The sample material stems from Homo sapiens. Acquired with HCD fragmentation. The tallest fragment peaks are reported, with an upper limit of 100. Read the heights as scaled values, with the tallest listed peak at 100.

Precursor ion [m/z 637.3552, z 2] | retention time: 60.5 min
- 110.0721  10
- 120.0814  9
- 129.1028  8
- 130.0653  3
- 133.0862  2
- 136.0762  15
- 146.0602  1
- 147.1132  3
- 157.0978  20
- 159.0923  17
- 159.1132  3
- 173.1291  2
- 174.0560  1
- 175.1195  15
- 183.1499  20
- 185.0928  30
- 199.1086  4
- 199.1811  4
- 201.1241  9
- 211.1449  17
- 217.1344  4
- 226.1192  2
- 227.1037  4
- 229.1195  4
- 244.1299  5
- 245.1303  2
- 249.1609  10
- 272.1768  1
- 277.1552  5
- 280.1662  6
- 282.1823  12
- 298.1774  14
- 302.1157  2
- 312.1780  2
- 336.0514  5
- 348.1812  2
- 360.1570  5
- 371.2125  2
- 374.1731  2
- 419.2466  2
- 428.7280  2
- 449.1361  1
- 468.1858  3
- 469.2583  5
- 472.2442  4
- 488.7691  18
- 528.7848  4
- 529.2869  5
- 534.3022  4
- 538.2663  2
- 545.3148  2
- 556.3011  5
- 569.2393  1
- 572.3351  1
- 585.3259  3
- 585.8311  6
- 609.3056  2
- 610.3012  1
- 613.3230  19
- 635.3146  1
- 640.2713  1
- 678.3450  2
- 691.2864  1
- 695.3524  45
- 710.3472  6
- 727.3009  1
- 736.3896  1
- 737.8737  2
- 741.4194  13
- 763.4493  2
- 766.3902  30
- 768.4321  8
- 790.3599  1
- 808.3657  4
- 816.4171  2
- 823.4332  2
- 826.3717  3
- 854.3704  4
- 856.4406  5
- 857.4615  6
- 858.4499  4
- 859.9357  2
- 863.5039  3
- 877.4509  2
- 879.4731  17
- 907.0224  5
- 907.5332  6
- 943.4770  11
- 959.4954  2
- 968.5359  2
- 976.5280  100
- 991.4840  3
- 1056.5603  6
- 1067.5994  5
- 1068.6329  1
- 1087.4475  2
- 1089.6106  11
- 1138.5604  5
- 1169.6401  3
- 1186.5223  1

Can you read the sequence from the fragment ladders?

With a charge of 2+, the precursor at m/z 637.3552 amounts to 1272.696 Da as a neutral molecule.

y series (read from the C-terminus; start 19.018, water plus a proton):
y1 175.1195: +156.1017 = R
y3 469.2583: +294.1388 = possibly F + F
y5 695.3524: +226.0941 = maybe E + P; order not shown
y6 766.3902: +71.0378 = A
y7 879.4731: +113.0829 = L/I
y8 976.5280: +97.0549 = P
y9 1089.6106: +113.0826 = L/I
The whole peptide (MH+) lies 184.09 above the last y ion, matching maybe P + S; order not shown

Reading the b ions from the N-terminus, with a proton (1.007) as the start:
b2 185.0928: +184.0855 = maybe P + S; order not shown
b3 298.1774: +113.0846 = L/I

From these steps alone: {184.0855}LPLA{226.0941}{294.1388}R. Mass does not tell L from I, so L stands for either.

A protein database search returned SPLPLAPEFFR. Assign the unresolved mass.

184.0855 = SP (calculated 184.085)
226.0941 = PE (calculated 226.095)
294.1388 = FF (calculated 294.137)
Total: 1272.687 Da calculated, 1272.696 Da from the precursor.

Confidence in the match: 99%
Assignments: imm(F) (120.08), a2 (157.10), y1 (175.12), internal PL-CO (183.15), b2 (185.09), internal PE-CO (199.11), internal PL (211.14), internal PE (227.10), b3-H2O (280.17), internal PLA (282.18), b3 (298.18), y5++ (348.18), internal PEF (374.17), y3 (469.26), y8++ (488.77), y9++ (545.31), y10-NH3++ (585.33), y5 (695.35), y6 (766.39), y7 (879.47), y8-NH3 (959.50), y8 (976.53), y9 (1089.61), y10-NH3 (1169.64)
Looks chimeric with: VSDQHATSPFDWLLSDKGPFHR (4+, m/z 635.82): y2 (312.18), y4 (556.30), y5 (613.32), y6 (741.42), b8 (826.37), y7 (856.44), y8 (943.48), y9 (1056.56)